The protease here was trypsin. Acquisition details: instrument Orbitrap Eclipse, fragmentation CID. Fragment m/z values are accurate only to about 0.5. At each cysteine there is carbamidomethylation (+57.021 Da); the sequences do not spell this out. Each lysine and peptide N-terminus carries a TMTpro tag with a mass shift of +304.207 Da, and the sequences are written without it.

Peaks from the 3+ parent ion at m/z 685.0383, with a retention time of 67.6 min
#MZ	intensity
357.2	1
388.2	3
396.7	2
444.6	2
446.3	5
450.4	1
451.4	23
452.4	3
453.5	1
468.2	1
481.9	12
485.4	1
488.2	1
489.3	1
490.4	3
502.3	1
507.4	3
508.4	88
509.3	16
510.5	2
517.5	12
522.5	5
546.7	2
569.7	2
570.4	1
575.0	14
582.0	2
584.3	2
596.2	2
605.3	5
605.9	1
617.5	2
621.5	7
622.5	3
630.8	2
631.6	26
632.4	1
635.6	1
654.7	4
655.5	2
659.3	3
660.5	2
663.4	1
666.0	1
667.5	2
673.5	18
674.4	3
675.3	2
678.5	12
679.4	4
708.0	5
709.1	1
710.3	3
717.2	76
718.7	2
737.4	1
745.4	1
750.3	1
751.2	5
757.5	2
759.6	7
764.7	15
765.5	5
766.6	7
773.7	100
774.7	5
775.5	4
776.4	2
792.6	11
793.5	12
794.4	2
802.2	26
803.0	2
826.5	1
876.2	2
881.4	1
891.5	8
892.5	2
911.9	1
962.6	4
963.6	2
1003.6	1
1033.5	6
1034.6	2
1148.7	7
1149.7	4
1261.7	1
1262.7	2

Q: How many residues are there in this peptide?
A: 14 amino acid residues.

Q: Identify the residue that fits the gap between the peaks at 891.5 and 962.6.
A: The spacing comes out at 71.1. That corresponds to alanine (A), residue mass 71.0.

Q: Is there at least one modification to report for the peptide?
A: Nope.

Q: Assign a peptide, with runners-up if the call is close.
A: DNEEVAADLNGLGK
Probability: 99%

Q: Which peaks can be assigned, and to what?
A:
mz,ion
451.4,y(1)
452.4,y(1) 13C
481.9,b(6)^2+
490.4,y(2)-H2O
508.4,y(2)
509.3,y(2) 13C
517.5,b(7)^2+
575.0,b(8)^2+
582.0,y(9)^2+
621.5,y(3)
622.5,y(3) 13C
631.6,y(10)^2+ or b(9)^2+
678.5,y(4)
708.0,b(11)-H2O^2+
717.2,b(11)^2+
764.7,b(12)-H2O^2+
773.7,b(12)^2+
792.6,y(5)
802.2,b(13)^2+
891.5,b(5)
892.5,b(5) 13C
962.6,b(6)
963.6,b(6) 13C
1033.5,b(7)
1034.6,b(7) 13C
1148.7,b(8)
1149.7,b(8) 13C

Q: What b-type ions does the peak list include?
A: b5, b6, b7, b8, b11, b12 and b13.

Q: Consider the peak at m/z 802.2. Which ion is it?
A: The peak at m/z 802.2 comes from b(13)^2+, that is, the first 13 residues (DNEEVAADLNGLG), charge 2+.

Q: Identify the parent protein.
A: Succinyl-diaminopimelate desuccinylase (DEJ46_13425, A0A5P2AP48), residues 132 to 145.

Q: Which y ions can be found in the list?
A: y1, y2, y3, y4, y5 and y9.